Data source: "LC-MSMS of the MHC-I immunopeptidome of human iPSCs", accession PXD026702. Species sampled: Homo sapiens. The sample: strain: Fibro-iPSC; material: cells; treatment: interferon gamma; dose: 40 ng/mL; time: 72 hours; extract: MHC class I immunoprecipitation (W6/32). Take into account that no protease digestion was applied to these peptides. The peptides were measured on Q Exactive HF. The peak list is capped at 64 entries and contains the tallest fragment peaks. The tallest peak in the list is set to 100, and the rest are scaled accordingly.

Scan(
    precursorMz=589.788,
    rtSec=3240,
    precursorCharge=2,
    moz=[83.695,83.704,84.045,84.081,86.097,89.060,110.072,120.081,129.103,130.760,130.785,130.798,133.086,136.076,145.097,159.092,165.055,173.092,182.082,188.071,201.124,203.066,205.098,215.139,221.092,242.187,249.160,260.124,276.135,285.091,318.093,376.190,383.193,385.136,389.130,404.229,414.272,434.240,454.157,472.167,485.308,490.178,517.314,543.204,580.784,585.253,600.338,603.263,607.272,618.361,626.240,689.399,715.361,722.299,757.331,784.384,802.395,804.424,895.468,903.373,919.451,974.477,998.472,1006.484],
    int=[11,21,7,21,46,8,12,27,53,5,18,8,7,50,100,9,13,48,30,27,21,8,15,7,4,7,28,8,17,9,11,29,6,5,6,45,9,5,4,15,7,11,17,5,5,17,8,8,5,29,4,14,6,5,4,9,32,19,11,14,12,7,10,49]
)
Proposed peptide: TASDDATIKAW [99%]
Mods: none
Molecular formula: C51H79N13O19
Calculated mass: 1177.5615 Da
Matched intensity: 50%
Bonds covered: 9 of 10
Taxon: Homo sapiens
Fragment matches: {"84.081": "Imm-K-17", "86.097": "Imm-L/I", "145.097": "a2", "159.092": "Imm-W", "173.092": "b2", "203.066": "SD internal", "205.098": "y1", "215.139": "TI internal", "242.187": "IK internal", "260.124": "b3", "276.135": "y2", "318.093": "SDD internal", "389.130": "ASDD internal", "404.229": "y3", "414.272": "ATIK internal", "472.167": "b5-18", "490.178": "b5", "517.314": "y4", "543.204": "b6-18", "580.784": "precursor-18^2", "618.361": "y5", "689.399": "y6", "757.331": "b8-18", "804.424": "y7", "919.451": "y8", "974.477": "b10", "1006.484": "y9"}